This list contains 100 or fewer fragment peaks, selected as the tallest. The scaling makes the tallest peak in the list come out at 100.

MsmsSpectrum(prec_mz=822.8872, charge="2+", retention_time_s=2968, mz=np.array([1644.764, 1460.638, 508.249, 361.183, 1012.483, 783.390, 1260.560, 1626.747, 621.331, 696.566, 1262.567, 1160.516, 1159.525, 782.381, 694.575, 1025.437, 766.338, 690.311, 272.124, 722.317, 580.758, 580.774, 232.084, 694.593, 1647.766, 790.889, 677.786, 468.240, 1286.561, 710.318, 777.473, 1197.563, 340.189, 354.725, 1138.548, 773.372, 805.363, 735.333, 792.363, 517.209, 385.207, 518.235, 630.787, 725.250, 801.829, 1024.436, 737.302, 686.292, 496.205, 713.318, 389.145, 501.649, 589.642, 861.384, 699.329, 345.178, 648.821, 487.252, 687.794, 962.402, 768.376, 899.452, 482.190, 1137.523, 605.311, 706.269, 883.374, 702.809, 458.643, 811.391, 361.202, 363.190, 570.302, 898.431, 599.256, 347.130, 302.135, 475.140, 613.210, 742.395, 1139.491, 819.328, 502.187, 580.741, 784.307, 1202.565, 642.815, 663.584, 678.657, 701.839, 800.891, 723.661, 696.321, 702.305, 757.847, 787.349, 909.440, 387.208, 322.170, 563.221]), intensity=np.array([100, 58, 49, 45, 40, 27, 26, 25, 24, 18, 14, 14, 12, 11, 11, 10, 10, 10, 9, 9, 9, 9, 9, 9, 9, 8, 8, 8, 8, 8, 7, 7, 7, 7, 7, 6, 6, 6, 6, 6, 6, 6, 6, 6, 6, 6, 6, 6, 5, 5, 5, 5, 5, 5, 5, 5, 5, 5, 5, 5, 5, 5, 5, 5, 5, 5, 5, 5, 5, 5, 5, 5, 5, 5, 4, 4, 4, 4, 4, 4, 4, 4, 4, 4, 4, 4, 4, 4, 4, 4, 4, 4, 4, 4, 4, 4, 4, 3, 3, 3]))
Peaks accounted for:
361.183,y3
508.249,y4
621.331,y5
898.431,y7
1012.483,y8
1159.525,y9
1260.560,y10
630.787,y10^2
1460.638,y12
766.338,y13^2
385.207,b4
861.384,b8
1024.436,b9
1137.523,b10
686.292,y11-18^2
722.317,y12-17^2
468.240,b5-18
790.889,precursor-64^2
1644.764,precursor
272.124,internal AAE
302.135,internal AET
Top hit: IAAETM(+15.99)NNYLFGER
How sure: 99%
Mods: oxidation on M6
Theoretical neutral mass: 1643.7614 Da
Error: -0.9 ppm
Matched intensity: 47%
Backbone bonds with an ion: 10 of 13
Protein match: MKI67 FHA domain-interacting nucleolar phosphoprotein (NIFK, Q3SZM1)
Residues: 101-114
Protein's organism: Bos taurus
Measured neutral mass: 1643.760 Da
Stretches of unproven order: A3-E4, G12-R14

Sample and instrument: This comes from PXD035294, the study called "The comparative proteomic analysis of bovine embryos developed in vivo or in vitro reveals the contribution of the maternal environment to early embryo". The sample was obtained from Bos taurus. The sample was digested using trypsin. The instrument used was timsTOF.